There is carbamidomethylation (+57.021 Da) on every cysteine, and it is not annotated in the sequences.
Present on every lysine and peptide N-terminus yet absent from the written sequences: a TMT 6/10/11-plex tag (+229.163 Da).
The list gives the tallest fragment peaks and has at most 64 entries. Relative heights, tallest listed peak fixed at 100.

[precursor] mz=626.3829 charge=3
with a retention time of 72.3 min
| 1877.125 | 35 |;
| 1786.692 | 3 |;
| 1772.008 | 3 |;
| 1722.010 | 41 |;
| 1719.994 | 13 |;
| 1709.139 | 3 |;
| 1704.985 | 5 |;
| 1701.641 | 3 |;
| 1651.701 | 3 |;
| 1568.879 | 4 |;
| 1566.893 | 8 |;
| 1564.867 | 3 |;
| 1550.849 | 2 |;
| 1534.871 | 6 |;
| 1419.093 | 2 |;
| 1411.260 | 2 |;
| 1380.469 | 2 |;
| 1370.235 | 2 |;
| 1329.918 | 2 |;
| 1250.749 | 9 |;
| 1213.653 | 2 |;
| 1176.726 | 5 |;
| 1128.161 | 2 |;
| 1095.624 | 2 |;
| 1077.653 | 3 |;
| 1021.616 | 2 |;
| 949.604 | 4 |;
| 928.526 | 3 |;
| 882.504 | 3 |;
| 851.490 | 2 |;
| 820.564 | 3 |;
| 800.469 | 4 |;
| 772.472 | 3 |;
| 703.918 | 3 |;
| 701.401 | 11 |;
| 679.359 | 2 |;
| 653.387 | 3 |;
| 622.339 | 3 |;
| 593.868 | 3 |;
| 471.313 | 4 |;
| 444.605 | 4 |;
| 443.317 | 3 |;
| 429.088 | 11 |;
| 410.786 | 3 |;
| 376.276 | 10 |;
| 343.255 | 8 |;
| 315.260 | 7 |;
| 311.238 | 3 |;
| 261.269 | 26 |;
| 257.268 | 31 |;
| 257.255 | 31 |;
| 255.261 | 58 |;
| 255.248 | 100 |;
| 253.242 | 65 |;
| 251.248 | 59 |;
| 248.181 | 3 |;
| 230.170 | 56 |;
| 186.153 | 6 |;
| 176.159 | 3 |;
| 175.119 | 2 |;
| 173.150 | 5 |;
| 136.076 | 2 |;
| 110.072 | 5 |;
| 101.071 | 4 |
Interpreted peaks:
m/z 101.071: immonium Q
m/z 230.170: intact tag
m/z 315.260: a1
m/z 343.255: b1
m/z 376.276: y1
m/z 410.786: y3 2+
m/z 443.317: a2
m/z 471.313: b2
m/z 653.387: y7 2+
m/z 701.401: b4
m/z 703.918: y8 2+
m/z 772.472: a5
m/z 800.469: b5
m/z 820.564: y3
m/z 928.526: b6
m/z 949.604: y4
m/z 1077.653: y5
m/z 1176.726: y6
m/z 1534.871: y9
m/z 1877.125: parent
Ranked matches:
- LQTEVQESKK, 90%
Error: +1.6 ppm
Matched intensity: 25%
Cleavages seen: 8 of 9
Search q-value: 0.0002

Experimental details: Sample from Cyprinodon variegatus. Sample conditions: run type: fraction series; material: liver; sex: male; TMT mix: 5 ethinyl estradiol 100 ng/L pools and 5 solvent control (DMSO) pools; time: 7 days exposure. The proteins were cleaved with trypsin. Instrument | LTQ Orbitrap Elite.